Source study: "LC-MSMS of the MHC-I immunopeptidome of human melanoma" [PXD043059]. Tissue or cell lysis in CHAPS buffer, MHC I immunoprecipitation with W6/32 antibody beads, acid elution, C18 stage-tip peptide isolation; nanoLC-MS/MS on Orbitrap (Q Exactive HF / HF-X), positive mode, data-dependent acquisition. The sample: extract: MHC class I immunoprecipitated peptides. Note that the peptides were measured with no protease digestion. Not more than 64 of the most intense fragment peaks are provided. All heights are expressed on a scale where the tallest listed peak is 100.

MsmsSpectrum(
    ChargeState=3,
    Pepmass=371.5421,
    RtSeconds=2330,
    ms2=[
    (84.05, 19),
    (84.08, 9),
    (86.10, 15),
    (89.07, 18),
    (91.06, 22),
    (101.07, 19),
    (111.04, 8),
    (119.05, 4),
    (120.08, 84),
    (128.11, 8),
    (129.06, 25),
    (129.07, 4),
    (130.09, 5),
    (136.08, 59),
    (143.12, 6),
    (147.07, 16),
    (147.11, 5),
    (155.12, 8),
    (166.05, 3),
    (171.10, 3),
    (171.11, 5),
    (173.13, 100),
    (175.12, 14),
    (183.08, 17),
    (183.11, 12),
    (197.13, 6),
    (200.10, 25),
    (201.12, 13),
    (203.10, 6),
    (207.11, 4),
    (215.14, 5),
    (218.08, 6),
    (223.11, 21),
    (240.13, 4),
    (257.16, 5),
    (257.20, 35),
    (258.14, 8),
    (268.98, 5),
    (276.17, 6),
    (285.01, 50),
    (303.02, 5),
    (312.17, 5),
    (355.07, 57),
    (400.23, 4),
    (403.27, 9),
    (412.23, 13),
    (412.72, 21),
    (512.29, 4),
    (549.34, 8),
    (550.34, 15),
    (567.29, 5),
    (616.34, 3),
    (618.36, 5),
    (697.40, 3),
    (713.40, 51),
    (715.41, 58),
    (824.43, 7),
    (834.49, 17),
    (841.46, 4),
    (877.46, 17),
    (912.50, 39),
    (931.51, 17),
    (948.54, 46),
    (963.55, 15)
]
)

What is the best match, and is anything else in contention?
TVAQYFKQK [near certain, 99%]

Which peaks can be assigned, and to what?
immonium Q-NH3 (84.05), immonium K-NH3 (84.08), immonium Q (101.07), immonium F (120.08), y1-NH3 (130.09), immonium Y (136.08), y1 (147.11), a2 (173.13), b2-H2O (183.11), b2 (201.12), y2-H2O (257.16), y2-NH3 (258.14), y3 (403.27), y6-NH3^2+ (412.72), y4 (550.34), internal-QYFK (567.29), y5 (713.40), y6-NH3 (824.43), y6 (841.46), y7 (912.50)